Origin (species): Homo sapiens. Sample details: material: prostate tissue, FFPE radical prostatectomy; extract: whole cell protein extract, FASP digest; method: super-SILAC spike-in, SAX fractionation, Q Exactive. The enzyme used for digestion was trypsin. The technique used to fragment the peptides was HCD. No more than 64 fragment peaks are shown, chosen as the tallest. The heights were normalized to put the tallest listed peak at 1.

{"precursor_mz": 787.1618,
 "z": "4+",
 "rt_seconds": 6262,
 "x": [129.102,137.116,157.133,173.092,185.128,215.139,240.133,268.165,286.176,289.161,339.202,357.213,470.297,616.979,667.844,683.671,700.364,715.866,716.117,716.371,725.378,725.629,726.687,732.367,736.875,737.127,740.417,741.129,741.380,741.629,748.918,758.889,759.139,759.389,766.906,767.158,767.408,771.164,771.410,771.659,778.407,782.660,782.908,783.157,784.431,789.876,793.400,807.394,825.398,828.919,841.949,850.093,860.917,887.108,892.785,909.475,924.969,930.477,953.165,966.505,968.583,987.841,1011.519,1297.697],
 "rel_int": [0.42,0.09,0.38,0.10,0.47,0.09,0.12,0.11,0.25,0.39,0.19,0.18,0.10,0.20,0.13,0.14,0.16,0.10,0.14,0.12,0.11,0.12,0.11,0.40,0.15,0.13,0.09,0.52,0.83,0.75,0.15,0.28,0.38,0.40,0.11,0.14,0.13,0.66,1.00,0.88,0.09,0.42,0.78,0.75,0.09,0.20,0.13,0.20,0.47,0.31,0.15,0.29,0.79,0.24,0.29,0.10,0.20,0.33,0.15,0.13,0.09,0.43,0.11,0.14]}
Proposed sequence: LATALQKLEEAEKAADESERGM[+15.9949]KVIENR
Est. probability: 99%
Modifications: oxidation on M22 | Theoretical neutral mass: 3144.6085 Da | Mass error: +3.0 ppm | Bonds covered: 16 of 27 | Measured neutral mass: 3144.618 Da | Order not shown by the fragments: L8-E9, A11-E12, S18-E26, N27-R28
Peak identities: y2 289.161; y11²⁺ 667.844; y12²⁺ 732.367; y13²⁺ 789.876; y14²⁺ 825.398; y15²⁺ 860.917; y16²⁺ 924.969; y16³⁺ 616.979; y18³⁺ 683.671; y19³⁺ 726.687; y21³⁺ 807.394; y22³⁺ 850.093; y23³⁺ 892.785; y24³⁺ 930.477; y25⁴⁺ 715.866; y26³⁺ 987.841; y26⁴⁺ 741.129; y27³⁺ 1011.519; y27⁴⁺ 758.889; b2 185.128; b3 286.176; b4 357.213; b5 470.297; b9 968.583; b12 1297.697; b14²⁺ 748.918; b15²⁺ 784.431; b16²⁺ 841.949; b26³⁺ 953.165; y12-CH4SO²⁺ 700.364; y14-CH4SO²⁺ 793.400; y15-CH4SO²⁺ 828.919; b3-H2O 268.165; b4-H2O 339.202; a2 157.133; precursor-CH4SO⁴⁺ 771.164; precursor-H2O⁴⁺ 782.660; precursor-NH3⁴⁺ 782.908; internal-AT 173.092; y25⁴⁺ isotope 716.117; y25⁴⁺ 2nd isotope 716.371; y26⁴⁺ isotope 741.380; y26⁴⁺ 2nd isotope 741.629; y27⁴⁺ isotope 759.139; y27⁴⁺ 2nd isotope 759.389; precursor-CH4SO⁴⁺ isotope 771.410; precursor-CH4SO⁴⁺ 2nd isotope 771.659; precursor-NH3⁴⁺ isotope 783.157